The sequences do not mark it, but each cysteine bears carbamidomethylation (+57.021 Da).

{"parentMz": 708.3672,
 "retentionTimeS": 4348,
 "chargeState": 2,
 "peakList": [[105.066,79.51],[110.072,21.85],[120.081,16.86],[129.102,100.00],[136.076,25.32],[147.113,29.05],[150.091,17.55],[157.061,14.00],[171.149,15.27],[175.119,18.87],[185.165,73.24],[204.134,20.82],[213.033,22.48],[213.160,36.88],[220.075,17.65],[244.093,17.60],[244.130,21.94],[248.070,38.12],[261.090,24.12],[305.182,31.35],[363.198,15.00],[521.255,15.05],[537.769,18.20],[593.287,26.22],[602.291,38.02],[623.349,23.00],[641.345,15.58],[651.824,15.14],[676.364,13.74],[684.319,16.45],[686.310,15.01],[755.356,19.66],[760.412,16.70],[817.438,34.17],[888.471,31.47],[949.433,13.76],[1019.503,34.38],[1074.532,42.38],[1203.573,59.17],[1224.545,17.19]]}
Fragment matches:
m/z 175.119: y1
m/z 363.198: y3
m/z 623.349: y5
m/z 760.412: y6
m/z 817.438: y7
m/z 888.471: y8
m/z 1074.532: y10
m/z 537.769: y10(2+)
m/z 1203.573: y11
m/z 602.291: y11(2+)
m/z 651.824: y12(2+)
m/z 213.160: b2
m/z 593.287: y11-H2O(2+)
m/z 185.165: a2
m/z 110.072: imm H
m/z 120.081: imm F
Peptide: LVEGEAGHFLTSR
Conf.: firm
Runners-up: none found
Elemental formula: C62H98N18O20
Theoretical neutral mass: 1414.7205 Da
Precursor error: -0.4 ppm
Share of listed intensity explained: 43%
Backbone bonds with an ion: 9 of 12
Protein match: Stromal interaction molecule 1 (Stim1, A0A1B0GRA5)
Location: 515-527
Organism: Mus musculus
Measured neutral mass: 1414.720 Da
Residues the ladder does not order: G4-E5, F9-L10, T11-S12
Another precursor seems to contribute: SCSGVMEFSTSGHAYTDTGK, 3+, precursor 707.97. Ions: y1 147.113, y2 204.134, b2 248.070, y3 305.182, y5 521.255, y6 684.319, y7 755.356, y9 949.433, y12 1224.545

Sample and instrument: Source organism: Mus musculus. The proteins were cleaved with trypsin.